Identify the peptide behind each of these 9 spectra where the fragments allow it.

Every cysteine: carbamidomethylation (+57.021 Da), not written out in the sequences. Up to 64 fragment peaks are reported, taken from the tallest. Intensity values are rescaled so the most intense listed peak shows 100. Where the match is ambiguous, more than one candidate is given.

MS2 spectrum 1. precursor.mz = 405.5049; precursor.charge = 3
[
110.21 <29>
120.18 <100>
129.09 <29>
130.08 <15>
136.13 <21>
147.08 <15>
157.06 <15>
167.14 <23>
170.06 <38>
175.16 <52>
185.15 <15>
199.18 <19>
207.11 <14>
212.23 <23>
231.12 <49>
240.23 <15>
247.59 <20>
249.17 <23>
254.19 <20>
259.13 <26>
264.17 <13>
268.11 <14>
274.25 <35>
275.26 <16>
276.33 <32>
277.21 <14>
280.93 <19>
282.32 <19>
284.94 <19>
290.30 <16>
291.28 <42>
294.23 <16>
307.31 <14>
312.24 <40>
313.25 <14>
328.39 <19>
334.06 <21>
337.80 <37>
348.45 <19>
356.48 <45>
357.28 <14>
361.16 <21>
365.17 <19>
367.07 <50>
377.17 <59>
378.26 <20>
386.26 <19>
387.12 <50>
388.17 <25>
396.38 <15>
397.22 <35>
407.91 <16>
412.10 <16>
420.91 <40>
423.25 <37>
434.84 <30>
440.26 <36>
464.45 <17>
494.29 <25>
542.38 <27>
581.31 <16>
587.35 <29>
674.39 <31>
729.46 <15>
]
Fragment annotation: 110.21: Imm-H, 120.18: Imm-F, 175.16: y1, 249.17: a2, 259.13: b2-H2O, 294.23: y4^2+ or y2-H2O, 312.24: y2, 337.80: y5^2+, 386.26: y6^2+, 420.91: y7-H3PO4^2+, 440.26: y3, 494.29: y8-H3PO4^2+, 587.35: y4, 674.39: y5
Call: EFS[+79.9663]PSFQHR - 0.99
PTMs: phosphorylation on S3 | Backbone bonds with an ion: 6 of 8 | Protein's organism: Homo sapiens | Residues the ladder does not order: E1-S3

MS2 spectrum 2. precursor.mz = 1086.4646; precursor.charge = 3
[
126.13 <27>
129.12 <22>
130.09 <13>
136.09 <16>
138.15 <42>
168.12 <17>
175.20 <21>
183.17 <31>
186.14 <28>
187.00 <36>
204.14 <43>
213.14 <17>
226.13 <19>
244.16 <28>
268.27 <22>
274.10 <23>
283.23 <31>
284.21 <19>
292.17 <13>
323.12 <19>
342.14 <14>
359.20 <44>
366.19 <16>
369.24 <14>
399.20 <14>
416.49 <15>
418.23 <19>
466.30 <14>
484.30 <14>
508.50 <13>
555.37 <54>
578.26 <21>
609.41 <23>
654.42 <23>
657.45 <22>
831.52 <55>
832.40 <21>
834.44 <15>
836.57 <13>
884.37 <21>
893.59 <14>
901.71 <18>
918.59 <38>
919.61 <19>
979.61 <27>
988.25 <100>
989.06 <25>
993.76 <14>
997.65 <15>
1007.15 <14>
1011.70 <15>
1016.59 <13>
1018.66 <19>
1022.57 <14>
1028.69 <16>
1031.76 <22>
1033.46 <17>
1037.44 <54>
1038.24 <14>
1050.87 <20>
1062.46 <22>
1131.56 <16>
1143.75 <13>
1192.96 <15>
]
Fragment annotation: none
Call: no confident match

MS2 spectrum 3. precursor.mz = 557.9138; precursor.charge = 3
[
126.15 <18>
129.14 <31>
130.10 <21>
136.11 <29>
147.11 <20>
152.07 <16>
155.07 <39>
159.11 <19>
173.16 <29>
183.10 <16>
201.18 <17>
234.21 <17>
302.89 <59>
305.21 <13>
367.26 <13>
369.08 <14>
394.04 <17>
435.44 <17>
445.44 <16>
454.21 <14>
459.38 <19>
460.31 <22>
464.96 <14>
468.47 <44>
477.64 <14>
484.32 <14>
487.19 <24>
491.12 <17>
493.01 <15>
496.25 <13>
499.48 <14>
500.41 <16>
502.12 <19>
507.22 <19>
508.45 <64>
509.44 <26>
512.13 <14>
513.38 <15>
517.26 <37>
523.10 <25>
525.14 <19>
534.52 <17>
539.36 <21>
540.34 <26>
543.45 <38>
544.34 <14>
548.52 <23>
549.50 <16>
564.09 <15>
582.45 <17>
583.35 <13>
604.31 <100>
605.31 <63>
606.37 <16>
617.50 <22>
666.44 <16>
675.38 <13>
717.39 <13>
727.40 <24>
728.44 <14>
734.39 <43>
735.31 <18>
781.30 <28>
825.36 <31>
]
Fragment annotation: 129.14: y1-H2O, 147.11: y1, 159.11: Imm-W, 234.21: y2, 305.21: y3, 491.12: y4, 534.52: b9^2+, 717.39: y6-NH3, 734.39: y6, 735.31: y6 M+1, 825.36: b7
Call: KPS[+79.9663]SETDIENWASK - 0.35 / KPSS[+79.9663]ETDIENWASK - 0.35 / KPSSET[+79.9663]DIENWASK - 0.30
The doubt is over which residue is modified.
Protein's organism: Homo sapiens

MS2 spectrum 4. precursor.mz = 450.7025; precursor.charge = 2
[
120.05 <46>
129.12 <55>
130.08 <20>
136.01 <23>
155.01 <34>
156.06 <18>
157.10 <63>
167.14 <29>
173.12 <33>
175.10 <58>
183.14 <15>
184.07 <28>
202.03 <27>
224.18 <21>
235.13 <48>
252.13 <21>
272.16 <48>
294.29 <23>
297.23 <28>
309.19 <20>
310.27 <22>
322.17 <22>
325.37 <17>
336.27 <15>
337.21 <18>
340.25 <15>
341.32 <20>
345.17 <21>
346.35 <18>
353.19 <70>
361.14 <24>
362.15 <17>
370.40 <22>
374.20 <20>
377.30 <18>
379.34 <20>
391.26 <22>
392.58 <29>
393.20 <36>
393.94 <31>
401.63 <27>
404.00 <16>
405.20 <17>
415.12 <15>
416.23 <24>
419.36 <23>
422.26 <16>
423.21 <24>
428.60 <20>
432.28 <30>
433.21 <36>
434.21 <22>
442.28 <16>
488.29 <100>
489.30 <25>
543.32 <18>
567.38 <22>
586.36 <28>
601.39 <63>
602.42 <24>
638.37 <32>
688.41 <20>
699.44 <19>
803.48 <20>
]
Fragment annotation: 120.05: Imm-F, 157.10: y1-H2O, 175.10: y1, 184.07: b2-H2O, 202.03: b2, 272.16: y2, 297.23: b3-H2O, 393.94: y6^2+, 419.36: y3, 488.29: y4-H3PO4, 489.30: y4-H3PO4 M+1, 586.36: y4, 601.39: y5-H3PO4, 602.42: y5-H3PO4 M+1, 688.41: y6-H3PO4, 699.44: y5
Call: NSIS[+79.9663]FPR - 0.99
PTMs: phosphorylation on S4 | Backbone bonds with an ion: 6 of 6 | Protein's organism: Homo sapiens | Residues the ladder does not order: none

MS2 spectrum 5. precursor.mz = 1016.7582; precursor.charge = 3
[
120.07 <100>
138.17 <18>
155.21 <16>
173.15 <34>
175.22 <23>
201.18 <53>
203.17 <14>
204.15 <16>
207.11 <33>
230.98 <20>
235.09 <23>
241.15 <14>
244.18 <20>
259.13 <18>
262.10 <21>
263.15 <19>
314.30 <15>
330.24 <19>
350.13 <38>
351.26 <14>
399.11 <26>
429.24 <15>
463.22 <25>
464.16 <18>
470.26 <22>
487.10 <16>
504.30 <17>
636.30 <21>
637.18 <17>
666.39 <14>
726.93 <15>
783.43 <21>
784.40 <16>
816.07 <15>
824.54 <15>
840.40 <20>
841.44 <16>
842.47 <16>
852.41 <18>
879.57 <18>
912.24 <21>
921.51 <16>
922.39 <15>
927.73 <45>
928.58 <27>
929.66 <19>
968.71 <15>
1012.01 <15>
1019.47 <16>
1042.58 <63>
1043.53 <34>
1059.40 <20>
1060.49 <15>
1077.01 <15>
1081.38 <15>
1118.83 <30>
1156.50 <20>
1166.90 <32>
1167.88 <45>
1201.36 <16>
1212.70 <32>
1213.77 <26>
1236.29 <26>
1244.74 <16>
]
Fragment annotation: 120.07: Imm-F, 173.15: a2, 175.22: y1, 201.18: b2, 244.18: y2-H2O, 262.10: y2, 330.24: b3-H2O, 463.22: b4, 636.30: y5, 783.43: y6, 840.40: y7, 927.73: y8, 928.58: y8 M+1, 1042.58: y9, 1043.53: y9 M+1, 1201.36: y23-H3PO4^2+, 1212.70: y11, 1213.77: y11 M+1, 1244.74: y24-H3PO4^2+
Call: LSFDSSPTSSTDGHSS[+79.9663]YGLDSGFCTISR - 0.30 / LSFDSSPTSSTDGHS[+79.9663]SYGLDSGFCTISR - 0.20 / LSFDSS[+79.9663]PTSSTDGHSSYGLDSGFCTISR - 0.15 / LSFDSSPTSS[+79.9663]TDGHSSYGLDSGFCTISR - 0.10
The doubt is over which residue is modified.

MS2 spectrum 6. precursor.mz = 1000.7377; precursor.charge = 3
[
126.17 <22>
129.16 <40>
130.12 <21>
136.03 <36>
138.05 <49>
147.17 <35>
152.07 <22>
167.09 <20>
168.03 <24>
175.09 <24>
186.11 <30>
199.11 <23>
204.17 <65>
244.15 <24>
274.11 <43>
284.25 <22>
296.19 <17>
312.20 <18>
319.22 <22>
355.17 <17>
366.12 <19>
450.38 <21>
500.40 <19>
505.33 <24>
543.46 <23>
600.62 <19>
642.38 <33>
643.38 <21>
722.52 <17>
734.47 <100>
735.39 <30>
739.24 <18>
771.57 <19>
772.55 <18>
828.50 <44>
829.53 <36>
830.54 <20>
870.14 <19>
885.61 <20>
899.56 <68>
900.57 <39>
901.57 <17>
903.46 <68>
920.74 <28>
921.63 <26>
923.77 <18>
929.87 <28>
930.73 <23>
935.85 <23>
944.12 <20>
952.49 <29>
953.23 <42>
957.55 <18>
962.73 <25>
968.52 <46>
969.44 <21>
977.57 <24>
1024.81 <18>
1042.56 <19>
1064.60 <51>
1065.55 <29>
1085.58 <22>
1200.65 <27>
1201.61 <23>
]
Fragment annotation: 175.09: y1, 296.19: b6-H3PO4^2+, 319.22: y3, 366.12: b3, 450.38: y9^2+, 505.33: y5, 543.46: y11^2+, 642.38: y6, 771.57: y7 or y25^3+, 828.50: y8, 899.56: y9, 900.57: y9 M+1, 953.23: b21-H3PO4^2+, 957.55: y21-H3PO4^2+, 968.52: p-H3PO4^3+, 1042.56: b22-H2O^2+, 1085.58: y11, 1200.65: y12, 1201.61: y12 M+1
Call: TS[+79.9663]PADHGGSVGS[+79.9663]ESGGSAVDSVAGEHSVSGR - 0.20 / TS[+79.9663]PADHGGSVGSES[+79.9663]GGSAVDSVAGEHSVSGR - 0.20 / TS[+79.9663]PADHGGSVGSESGGS[+79.9663]AVDSVAGEHSVSGR - 0.20 / TS[+79.9663]PADHGGS[+79.9663]VGSESGGSAVDSVAGEHSVSGR - 0.10
The doubt is over which residue is modified.

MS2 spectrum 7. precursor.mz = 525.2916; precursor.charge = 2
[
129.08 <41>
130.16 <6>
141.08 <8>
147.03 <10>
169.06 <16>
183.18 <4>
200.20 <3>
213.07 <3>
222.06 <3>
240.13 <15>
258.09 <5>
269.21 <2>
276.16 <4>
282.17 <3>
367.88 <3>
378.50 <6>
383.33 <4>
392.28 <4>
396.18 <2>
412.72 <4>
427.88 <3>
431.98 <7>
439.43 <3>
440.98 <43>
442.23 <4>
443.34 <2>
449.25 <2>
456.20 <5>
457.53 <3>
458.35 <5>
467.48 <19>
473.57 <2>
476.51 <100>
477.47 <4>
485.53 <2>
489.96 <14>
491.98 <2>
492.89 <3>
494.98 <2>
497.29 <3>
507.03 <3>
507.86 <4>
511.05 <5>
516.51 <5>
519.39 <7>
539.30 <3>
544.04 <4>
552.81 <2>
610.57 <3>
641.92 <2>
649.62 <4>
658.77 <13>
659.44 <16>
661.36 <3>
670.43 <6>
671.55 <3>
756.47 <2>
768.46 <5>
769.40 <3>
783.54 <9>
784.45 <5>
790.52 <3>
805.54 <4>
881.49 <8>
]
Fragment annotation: 129.08: y1-H2O, 141.08: a2, 147.03: y1, 169.06: b2, 282.17: b3, 383.33: b4, 440.98: y8-H3PO4^2+ or y7^2+, 476.51: p-H3PO4^2+, 489.96: y8^2+, 539.30: y4, 670.43: y6-H3PO4, 671.55: y6-H3PO4 M+1, 768.46: y6, 769.40: y6 M+1, 783.54: y7-H3PO4, 784.45: y7-H3PO4 M+1, 805.54: b8-H3PO4, 881.49: y7
Call: APLTKPS[+79.9663]KK - 0.95
PTMs: phosphorylation on S7 | Backbone bonds with an ion: 6 of 8 | Protein's organism: Homo sapiens | Residues the ladder does not order: P6-K8

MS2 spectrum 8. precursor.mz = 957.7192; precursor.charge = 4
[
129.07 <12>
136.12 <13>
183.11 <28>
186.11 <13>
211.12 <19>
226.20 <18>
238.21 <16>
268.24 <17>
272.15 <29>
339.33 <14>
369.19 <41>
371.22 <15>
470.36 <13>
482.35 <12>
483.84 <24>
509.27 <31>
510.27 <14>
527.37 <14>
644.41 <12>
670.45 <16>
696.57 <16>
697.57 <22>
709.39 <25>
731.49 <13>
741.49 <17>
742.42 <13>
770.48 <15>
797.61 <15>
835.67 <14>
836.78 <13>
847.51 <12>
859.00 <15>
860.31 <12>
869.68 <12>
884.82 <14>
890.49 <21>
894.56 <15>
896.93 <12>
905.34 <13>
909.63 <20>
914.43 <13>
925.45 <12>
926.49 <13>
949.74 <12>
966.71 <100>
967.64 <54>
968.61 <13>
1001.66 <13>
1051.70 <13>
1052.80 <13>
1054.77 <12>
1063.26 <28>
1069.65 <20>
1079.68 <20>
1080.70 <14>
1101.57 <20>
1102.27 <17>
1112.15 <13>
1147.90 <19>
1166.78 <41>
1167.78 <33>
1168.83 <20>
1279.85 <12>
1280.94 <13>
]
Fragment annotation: none
Call: unknown

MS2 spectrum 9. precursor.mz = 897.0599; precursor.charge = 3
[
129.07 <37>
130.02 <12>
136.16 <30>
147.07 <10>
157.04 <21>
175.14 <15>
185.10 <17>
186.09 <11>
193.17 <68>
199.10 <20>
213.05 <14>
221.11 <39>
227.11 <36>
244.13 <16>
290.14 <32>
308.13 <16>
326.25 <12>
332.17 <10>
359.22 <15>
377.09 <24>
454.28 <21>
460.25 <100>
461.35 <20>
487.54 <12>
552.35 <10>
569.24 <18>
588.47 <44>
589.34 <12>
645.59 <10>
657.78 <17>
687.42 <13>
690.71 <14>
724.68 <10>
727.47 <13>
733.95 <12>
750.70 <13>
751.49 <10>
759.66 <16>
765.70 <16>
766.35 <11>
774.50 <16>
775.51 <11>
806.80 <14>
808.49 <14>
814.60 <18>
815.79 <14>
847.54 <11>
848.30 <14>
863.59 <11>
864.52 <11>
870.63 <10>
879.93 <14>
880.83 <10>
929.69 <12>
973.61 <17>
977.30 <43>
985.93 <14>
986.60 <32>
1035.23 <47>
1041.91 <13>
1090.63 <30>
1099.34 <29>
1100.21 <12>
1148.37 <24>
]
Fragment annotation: 136.16: Imm-Y, 175.14: y1, 193.17: a2, 221.11: b2, 290.14: b3-H2O, 308.13: b3, 377.09: b4-H2O, 460.25: y4, 461.35: y4 M+1, 487.54: y9^2+, 588.47: y5, 589.34: y5 M+1, 687.42: y6, 774.50: y7, 808.49: y15^2+, 879.93: y17-H3PO4^2+, 973.61: y9, 986.60: y18^2+, 1035.23: y19^2+, 1099.34: y21-H3PO4^2+ or y20^2+, 1148.37: y21^2+
Call: GYSSPEPDIQDSSGS[+79.9663]EAQSVKPSTR - 0.35 / GYSSPEPDIQDSS[+79.9663]GSEAQSVKPSTR - 0.30 / GYSSPEPDIQDS[+79.9663]SGSEAQSVKPSTR - 0.30
The doubt is over which residue is modified.
Protein's organism: Homo sapiens

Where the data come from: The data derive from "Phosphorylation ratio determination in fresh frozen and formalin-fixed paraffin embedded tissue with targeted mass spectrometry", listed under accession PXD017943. Organism of origin: Homo sapiens. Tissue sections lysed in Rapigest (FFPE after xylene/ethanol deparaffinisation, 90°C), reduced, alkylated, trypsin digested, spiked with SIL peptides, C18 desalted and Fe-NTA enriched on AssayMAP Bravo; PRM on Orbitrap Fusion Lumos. Note that the instrument was Orbitrap Fusion Lumos. MS2 resolution: low (0.5 m/z tolerance).